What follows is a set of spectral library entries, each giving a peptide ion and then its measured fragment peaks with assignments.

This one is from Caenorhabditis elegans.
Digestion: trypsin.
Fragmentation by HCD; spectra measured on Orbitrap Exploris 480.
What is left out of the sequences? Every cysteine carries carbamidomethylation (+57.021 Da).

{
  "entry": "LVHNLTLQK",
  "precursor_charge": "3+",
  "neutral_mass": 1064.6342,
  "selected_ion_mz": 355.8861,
  "mz": [716.424,660.373,625.281,623.336,577.340,547.294,525.339,489.300,476.781,476.269,464.258,458.259,436.534,436.265,427.743,427.246,418.735,388.255,364.148,351.175,350.218,347.227,341.216,331.206,312.174,293.085,277.119,275.175,266.664,258.142,257.160,252.107,249.123,244.165,243.133,242.148,240.133,237.133,235.107,234.144,232.633,232.140,228.133,225.123,220.107,216.133,215.137,207.112,201.122,199.180,197.127,187.143,187.107,185.164,175.118,166.061,162.091,159.112,147.112,136.076,131.117,130.086,129.101,120.080],
  "relInt": [6,2,2,10,2,2,8,5,5,43,6,19,2,2,5,10,3,6,2,3,3,12,29,2,6,3,3,12,2,10,4,6,3,3,2,3,2,7,11,29,2,2,2,4,3,7,5,100,4,2,3,2,8,4,6,4,4,31,19,4,2,9,23,24],
  "annotation": ["y6","b6-H2O","","","b5","","","y4","y8++","","b4","","","a4","","y7++","y7-NH3++","y3","","","b3","","","","","","","","","y2-NH3","y2-H2O","","","","","","","","","","b4++","","","","","","","","","","","","","a2","","","","","y1","","","y1-NH3","y1-H2O",""]
}
Confidence: 0.99

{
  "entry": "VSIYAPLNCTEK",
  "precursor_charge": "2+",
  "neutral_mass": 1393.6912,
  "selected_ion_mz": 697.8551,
  "mz": [1115.004,1095.505,932.444,932.222,861.409,825.874,799.435,757.451,651.280,435.222,431.208,417.209,364.184,345.213,326.800,282.181,277.153,235.104,233.853,207.111,187.107,173.128,159.112,153.699,147.113,137.679,136.075,129.102,120.080],
  "relInt": [6,38,42,7,100,6,6,6,9,5,19,7,8,11,5,29,9,5,5,6,13,6,7,6,7,4,15,6,7],
  "annotation": ["","y9","y8","","y7","","","","y5","SIYA internal","y7++","","SIY internal","","","b3-H2O","IY internal","","","","b2","","a2","","y1","","Imm-Y","y1-H2O",""]
}
Confidence: 0.99

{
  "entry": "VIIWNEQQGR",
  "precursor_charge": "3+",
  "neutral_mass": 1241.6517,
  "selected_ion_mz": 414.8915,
  "mz": [983.289,917.413,731.333,681.362,616.370,610.329,609.322,605.312,595.342,494.296,488.255,471.228,449.236,406.218,378.063,376.224,373.039,360.199,348.188,347.227,300.170,272.173,262.138,249.122,248.159,235.107,232.140,230.148,221.127,213.158,207.112,201.122,199.178,197.126,191.118,187.143,185.164,175.119,162.091,159.091,158.091,147.112,146.092,141.102,136.075,130.086,130.065,129.102,120.080],
  "relInt": [4,5,6,11,4,9,5,5,53,11,10,4,4,8,3,3,3,13,6,8,3,4,6,12,22,13,12,4,6,18,100,3,4,4,7,5,24,6,5,9,4,12,3,6,4,8,12,10,69],
  "annotation": ["","y7","y6","","","","","","","","y4","y4-NH3","","","","","","y3","","","","","","","","","y2","","","b2","","","","","","","a2","y1","","Imm-W","y1-NH3","","","","","","","",""]
}
Confidence: 0.99